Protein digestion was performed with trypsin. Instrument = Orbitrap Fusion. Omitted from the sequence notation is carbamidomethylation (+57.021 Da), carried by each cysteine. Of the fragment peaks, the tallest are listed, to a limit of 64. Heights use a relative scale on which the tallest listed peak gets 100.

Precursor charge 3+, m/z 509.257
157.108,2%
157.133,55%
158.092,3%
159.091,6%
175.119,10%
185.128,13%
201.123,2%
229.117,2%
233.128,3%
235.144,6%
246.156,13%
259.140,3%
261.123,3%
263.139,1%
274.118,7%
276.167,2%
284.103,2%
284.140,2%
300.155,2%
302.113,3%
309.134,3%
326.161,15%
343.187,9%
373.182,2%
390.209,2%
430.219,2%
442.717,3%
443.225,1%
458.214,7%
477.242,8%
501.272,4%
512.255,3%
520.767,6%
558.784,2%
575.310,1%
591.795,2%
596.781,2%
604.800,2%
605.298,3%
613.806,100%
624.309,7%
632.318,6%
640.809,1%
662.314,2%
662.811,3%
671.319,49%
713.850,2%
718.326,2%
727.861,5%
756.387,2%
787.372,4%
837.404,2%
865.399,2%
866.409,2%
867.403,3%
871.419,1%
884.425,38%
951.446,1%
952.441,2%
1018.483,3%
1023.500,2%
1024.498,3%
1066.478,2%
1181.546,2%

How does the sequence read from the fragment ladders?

A precursor at m/z 509.257 with charge 3+ means a neutral mass of 1524.749 Da.

y-ion series, C-terminus onward, starting at 19.018 (water plus a proton):
y1 175.119: +156.101 = R
y2 276.167: +101.048 = T
y3 390.209: +114.042 = N
y4 477.242: +87.033 = S
y5 624.309: +147.067 = F
y6 787.372: +163.063 = Y
y7 884.425: +97.053 = P
From: last y ion; to: whole peptide (MH+); difference: 641.33 = a gap (residues unknown)

b ladder from the N-terminus, baseline proton = 1.007:
b2 185.128: +184.121 = a gap (could be A + L/I, in either order)
b3 300.155: +115.027 = D

Between the cleavages of b 300.155 and y 884.425, by the precursor mass: 342.18 = a gap (could be R + W, in either order)

So far the sequence reads [184.121]D[342.18]PYFSNTR, with masses in place of the unread parts.

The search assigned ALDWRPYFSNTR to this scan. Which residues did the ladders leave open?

The gap of 184.121 is AL, calculated 184.121.
The gap of 342.18 is WR, calculated 342.180.
The peptide's calculated mass is 1524.747 Da.

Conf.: 0.99
Annotation: 613.806 (y9 2+) | 157.133 (a2) | 671.319 (y10 2+) | 884.425 (y7) | 185.128 (b2) | 175.119 (y1) | 343.187 (internal-WR) | 477.242 (y4) | 274.118 (internal-DW-CO) | 458.214 (internal-DWR) | 624.309 (y5) | 520.767 (y8 2+) | 159.091 (immonium W) | 727.861 (y11 2+) | 787.372 (y6) | 302.113 (internal-DW) | 662.811 (y10-NH3 2+) | 233.128 (internal-PY-CO) | 512.255 (y8-NH3 2+) | 605.298 (y9-NH3 2+) | 259.140 (y2-NH3) | 867.403 (y7-NH3) | 158.092 (y1-NH3) | 261.123 (internal-PY) | 1024.498 (y8-NH3 isotope) | 442.717 (y7 2+) | 229.117 (internal-LD) | 662.314 (y10-H2O 2+) | 1023.500 (y8-NH3) | 604.800 (y9-H2O 2+) | 866.409 (y7-H2O) | 390.209 (y3) | 201.123 (internal-LD-CO) | 276.167 (y2) | 300.155 (b3) | 373.182 (y3-NH3) | 157.108 (y1-H2O)